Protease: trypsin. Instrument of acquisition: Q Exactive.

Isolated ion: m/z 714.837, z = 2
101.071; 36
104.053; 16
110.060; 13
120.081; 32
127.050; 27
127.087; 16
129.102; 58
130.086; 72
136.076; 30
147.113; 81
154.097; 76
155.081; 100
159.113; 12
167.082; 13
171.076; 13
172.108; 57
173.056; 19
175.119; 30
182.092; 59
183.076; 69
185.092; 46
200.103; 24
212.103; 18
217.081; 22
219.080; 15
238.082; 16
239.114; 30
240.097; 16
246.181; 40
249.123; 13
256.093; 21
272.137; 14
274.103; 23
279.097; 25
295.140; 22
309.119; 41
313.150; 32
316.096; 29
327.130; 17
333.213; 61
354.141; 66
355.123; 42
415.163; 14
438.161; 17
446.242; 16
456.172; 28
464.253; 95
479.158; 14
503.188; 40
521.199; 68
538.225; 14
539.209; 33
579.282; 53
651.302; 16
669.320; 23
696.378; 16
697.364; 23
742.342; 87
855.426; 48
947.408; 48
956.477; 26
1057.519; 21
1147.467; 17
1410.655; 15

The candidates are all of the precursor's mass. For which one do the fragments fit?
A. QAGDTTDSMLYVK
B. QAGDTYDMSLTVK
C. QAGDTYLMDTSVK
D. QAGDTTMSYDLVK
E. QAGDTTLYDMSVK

Choice E (QAGDTTLYDMSVK). Matched b and y ions stand at 6 for A, 5 for B, 6 for C, 6 for D and 10 for E.

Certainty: very strong
Matched peaks: {"y1": 147.113, "y2": 246.181, "y3": 333.213, "y4": 464.253, "y5": 579.282, "y6": 742.342, "y7": 855.426, "y8": 956.477, "y9": 1057.519, "b2": 200.103, "y1-18": 129.102, "y1-17": 130.086, "y4-18": 446.242, "b2-18": 182.092, "b2-17": 183.076, "b3-18": 239.114, "b3-17": 240.097, "b4-18": 354.141, "b4-17": 355.123, "b5-17": 456.172, "b7-18": 669.320, "b9-18": 947.408, "a1": 101.071, "a2": 172.108, "int(GD)": 173.056, "int(DT)": 217.081, "int(MS)": 219.080, "int(GDT-18)": 256.093, "int(GDT)": 274.103, "int(YD)": 279.097, "M immonium": 104.053, "Y immonium": 136.076}